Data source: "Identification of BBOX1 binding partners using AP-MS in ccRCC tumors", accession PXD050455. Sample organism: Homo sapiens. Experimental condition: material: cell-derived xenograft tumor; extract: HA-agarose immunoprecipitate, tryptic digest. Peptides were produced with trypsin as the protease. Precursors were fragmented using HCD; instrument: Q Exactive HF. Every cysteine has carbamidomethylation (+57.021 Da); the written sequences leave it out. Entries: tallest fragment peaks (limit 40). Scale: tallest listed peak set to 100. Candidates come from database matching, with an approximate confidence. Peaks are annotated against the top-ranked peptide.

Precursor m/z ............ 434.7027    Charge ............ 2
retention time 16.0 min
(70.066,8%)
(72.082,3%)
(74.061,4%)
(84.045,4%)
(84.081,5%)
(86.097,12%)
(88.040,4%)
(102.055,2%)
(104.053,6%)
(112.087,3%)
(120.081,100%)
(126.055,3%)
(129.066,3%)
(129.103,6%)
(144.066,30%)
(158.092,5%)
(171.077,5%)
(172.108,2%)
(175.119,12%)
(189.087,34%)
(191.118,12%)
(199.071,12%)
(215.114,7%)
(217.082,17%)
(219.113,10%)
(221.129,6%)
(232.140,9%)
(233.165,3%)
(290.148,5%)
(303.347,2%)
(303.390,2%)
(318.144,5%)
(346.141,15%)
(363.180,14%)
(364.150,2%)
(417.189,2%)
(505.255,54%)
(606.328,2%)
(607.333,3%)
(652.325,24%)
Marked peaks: 74.061 immonium T, 88.040 a1, 104.053 immonium M, 112.087 immonium R-NH3, 120.081 immonium F, 158.092 y1-NH3, 175.119 y1, 189.087 a2, 191.118 internal-FA-CO, 199.071 b2-H2O, 215.114 y2-NH3, 217.082 b2, 219.113 internal-FA, 232.140 y2, 290.148 internal-FAA, 346.141 b3-H2O, 363.180 y3, 364.150 b3, 417.189 y4-NH3, 505.255 y5, 652.325 y6
Likeliest peptide: DTFAAMGR (prob. 0.99)
Modified residues: none
Theoretical neutral mass: 867.3909 Da
Protein's organism: Homo sapiens
Precursor neutral mass: 867.391 Da
Residues whose order the peaks leave open: D1-T2